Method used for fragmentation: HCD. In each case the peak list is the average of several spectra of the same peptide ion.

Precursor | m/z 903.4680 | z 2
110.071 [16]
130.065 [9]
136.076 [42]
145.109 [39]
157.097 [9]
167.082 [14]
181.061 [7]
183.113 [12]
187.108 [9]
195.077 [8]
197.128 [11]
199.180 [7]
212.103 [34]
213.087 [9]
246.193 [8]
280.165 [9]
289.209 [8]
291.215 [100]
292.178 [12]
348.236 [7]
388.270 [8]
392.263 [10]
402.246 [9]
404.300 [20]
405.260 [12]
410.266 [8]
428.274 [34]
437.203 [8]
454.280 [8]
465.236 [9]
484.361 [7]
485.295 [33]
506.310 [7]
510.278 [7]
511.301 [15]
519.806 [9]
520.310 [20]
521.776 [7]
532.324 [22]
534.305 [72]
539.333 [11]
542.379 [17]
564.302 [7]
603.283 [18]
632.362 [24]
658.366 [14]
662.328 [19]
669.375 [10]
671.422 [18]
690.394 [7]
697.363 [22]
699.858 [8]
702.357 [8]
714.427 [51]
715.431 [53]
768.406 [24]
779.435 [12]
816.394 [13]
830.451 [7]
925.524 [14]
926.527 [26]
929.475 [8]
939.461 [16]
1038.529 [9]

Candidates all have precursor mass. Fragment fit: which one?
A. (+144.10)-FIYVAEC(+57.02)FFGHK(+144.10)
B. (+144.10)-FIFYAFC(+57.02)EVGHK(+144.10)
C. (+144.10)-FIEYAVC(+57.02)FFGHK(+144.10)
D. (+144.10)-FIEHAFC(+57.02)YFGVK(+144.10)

Selected: C, (+144.10)-FIEYAVC(+57.02)FFGHK(+144.10). Matched ions (b and y): 8 for A, 5 for B, 12 for C and 4 for D.

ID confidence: confident, 99%
Peaks accounted for:
| m/z | ion |
|---|---|
| 110.071 | imm(H) |
| 136.076 | imm(Y) |
| 145.109 | tag ion |
| 291.215 | y1 |
| 292.178 | b1 |
| 405.260 | b2 |
| 410.266 | y2-H2O |
| 428.274 | y2 |
| 485.295 | y3 |
| 506.310 | a3 |
| 534.305 | b3 |
| 632.362 | y4 |
| 669.375 | a4 |
| 697.363 | b4 |
| 768.406 | b5 |
| 779.435 | y5 |
| 939.461 | y6 |
| 1038.529 | y7 |